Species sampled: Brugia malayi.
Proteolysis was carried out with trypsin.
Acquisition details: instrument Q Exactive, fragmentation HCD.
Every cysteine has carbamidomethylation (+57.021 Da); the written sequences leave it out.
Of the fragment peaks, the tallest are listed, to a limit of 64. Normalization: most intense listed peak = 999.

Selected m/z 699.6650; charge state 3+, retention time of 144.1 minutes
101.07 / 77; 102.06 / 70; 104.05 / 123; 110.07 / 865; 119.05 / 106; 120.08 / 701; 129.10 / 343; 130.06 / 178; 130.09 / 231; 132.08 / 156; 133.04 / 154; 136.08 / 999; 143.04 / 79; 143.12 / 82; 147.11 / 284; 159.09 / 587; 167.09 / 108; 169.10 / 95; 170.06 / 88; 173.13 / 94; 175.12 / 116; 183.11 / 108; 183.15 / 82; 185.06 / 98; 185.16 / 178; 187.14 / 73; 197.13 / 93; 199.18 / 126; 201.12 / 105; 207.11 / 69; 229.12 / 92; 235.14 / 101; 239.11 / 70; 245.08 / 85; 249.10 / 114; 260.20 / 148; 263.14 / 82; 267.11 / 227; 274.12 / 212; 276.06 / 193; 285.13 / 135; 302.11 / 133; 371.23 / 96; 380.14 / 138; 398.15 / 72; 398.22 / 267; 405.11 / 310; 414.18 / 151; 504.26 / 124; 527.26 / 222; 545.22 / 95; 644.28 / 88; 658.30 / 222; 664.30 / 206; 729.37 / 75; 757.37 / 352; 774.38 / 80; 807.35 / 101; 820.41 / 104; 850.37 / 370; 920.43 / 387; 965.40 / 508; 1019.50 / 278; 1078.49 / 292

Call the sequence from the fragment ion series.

Precursor at m/z 699.6650 and 3+, hence neutral mass 2095.973 Da.

y series, reading in from the C-terminus, initial value water plus a proton (19.018):
y1 147.11: +128.09 = K
y2 260.20: +113.09 = L/I
y4 504.26: +244.06 = a gap, perhaps D + E
y5 664.30: +160.04 = C(+57.02)
y6 850.37: +186.07 = W
y7 965.40: +115.03 = D
y8 1078.49: +113.09 = L/I
Gap from the last y ion to MH+: 1018.49 = a gap of unknown composition

b series | from N-terminus | start H+ (1.007):
b 398.22: +397.21 = a gap of unknown composition
b 527.26: +129.04 = E
b 658.30: +131.04 = M
b 757.37: +99.07 = V
b 920.43: +163.06 = Y
b 1019.50: +99.07 = V

These singly charged ions give only part of the sequence: [397.21]EMVYVLDWC[244.06]LK. L = Leu or Ile.

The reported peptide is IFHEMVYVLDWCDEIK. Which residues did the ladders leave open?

IFH accounts for the 397.21 gap (calc. 397.211).
DE accounts for the 244.06 gap (calc. 244.070).
Calculated mass 2095.975 Da; observed 2095.973 Da.

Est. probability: 99%
Ions assigned: imm E at 102.06, imm M at 104.05, imm H at 110.07, imm F at 120.08, y(1)-H2O at 129.10, y(1)-NH3 at 130.09, imm C(cam) at 133.04, imm Y at 136.08, y(1) at 147.11, imm W at 159.09, internal LD-CO at 201.12, internal LD at 229.12, internal VY-CO at 235.14, internal HE-CO at 239.11, internal DE at 245.08, internal HE-H2O at 249.10, y(2) at 260.20, internal VY at 263.14, internal HE at 267.11, internal DW-CO at 274.12, internal CD at 276.06, internal FH at 285.13, internal DW at 302.11, y(3)-H2O at 371.23, internal HEM-H2O at 380.14, internal HEM at 398.15, b(3) at 398.22, internal CDE at 405.11, internal FHE at 414.18, y(4) at 504.26, b(4) at 527.26, internal FHEM at 545.22, b(5) at 658.30, y(5) at 664.30, a(6) at 729.37, b(6) at 757.37, y(6) at 850.37, b(7) at 920.43, y(7) at 965.40, b(8) at 1019.50, y(8) at 1078.49